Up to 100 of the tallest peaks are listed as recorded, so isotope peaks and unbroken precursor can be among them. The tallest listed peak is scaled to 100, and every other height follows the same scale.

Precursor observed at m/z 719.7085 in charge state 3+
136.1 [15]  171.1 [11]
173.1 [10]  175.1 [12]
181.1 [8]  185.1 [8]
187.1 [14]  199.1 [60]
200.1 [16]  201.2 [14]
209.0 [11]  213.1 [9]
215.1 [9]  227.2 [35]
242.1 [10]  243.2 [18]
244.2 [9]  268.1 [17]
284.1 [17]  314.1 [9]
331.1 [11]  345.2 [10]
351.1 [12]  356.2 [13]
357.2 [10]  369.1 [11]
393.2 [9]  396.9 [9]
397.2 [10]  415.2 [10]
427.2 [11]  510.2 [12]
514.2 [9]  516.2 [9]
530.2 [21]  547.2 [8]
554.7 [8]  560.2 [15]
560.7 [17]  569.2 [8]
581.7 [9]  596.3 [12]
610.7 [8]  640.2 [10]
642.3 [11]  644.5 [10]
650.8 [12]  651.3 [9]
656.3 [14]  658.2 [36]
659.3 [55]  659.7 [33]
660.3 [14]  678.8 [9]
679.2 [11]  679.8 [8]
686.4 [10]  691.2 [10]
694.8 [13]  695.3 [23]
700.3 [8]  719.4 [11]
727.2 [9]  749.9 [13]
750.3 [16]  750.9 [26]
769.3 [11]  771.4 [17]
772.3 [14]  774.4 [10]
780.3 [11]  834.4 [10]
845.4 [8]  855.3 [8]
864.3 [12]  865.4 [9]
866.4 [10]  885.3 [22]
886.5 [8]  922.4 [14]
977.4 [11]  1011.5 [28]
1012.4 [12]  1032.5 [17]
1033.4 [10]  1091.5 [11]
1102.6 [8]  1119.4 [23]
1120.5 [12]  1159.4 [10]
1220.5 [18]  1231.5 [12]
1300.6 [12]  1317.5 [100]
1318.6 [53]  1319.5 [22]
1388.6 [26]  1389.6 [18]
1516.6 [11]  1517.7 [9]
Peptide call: LLEATIQAPTSFNIQHW[Dioxidation]R
P(correct): 0.90
Mods: dioxidation on W17
Formula: C97H149N27O29
Precursor mass error: +1.0 ppm
Backbone bonds with an ion: 15 of 17
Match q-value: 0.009
Neutral mass: 2156.104 Da
Order taken from the database: T5-I6
Peaks accounted for:
ion	m/z
y1	175.1
a2	199.1
b2	227.2
b3	356.2
y2	393.2
b4	427.2
b5-18	510.2
y3	530.2
y8^2	560.2
y9^2	610.7
y4-18	640.2
y4	658.2
y10^2	659.3
y11^2	695.3
b7	769.3
y5	771.4
y14^2	866.4
y6	885.3
y6 isotope	886.5
y7	1032.5
y7 isotope	1033.4
y8	1119.4
y8 isotope	1120.5
y9	1220.5
y10-17	1300.6
y10	1317.5
y10 isotope	1318.6
y11	1388.6
y11 isotope	1389.6
y12	1516.6
y12 isotope	1517.7

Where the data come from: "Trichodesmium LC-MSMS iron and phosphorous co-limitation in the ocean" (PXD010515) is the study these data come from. The sample was sourced from Trichodesmium erythraeum IMS101. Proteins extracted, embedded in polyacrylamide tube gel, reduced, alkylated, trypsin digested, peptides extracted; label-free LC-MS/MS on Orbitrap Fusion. Recorded for this sample: strain: IMS101. Proteins were subjected to digestion with trypsin. Instrument = Orbitrap Fusion. MS2 resolution: low (0.5 m/z tolerance).